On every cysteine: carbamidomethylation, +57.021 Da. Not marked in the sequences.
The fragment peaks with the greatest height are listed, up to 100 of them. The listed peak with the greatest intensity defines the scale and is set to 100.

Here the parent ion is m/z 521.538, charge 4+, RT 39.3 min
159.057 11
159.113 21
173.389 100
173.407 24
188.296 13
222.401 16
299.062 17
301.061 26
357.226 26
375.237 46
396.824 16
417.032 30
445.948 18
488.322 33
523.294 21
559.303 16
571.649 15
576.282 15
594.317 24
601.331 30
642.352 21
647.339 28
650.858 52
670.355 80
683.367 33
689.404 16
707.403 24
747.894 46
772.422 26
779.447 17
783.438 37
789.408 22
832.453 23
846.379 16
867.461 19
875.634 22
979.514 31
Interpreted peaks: 375.237 (y3), 488.322 (y4), 832.453 (y7), 979.514 (y8), 594.317 (y10++), 650.858 (y11++), 707.403 (y12++), 357.226 (b3), 670.355 (b6), 783.438 (b7), 683.367 (b12++), 747.894 (b13++), 642.352 (y11-NH3++), 523.294 (b5-H2O), 789.408 (b14-H2O++)
Assignment: RLSPSELIAHFNETISLR, 0.99
PTMs: none; Backbone bonds with an ion: 10 of 17; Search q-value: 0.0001; Species: Ferrimicrobium acidiphilum; Measured neutral mass: 2082.123 Da; Order not fixed by the main ion series: R1-S3, P4-E6, A9-H10, S16-R18

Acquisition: Source organism: Ferrimicrobium acidiphilum DSM 19497. The protein sample was treated with trypsin for digestion. Fragmentation: HCD; instrument: Orbitrap Fusion.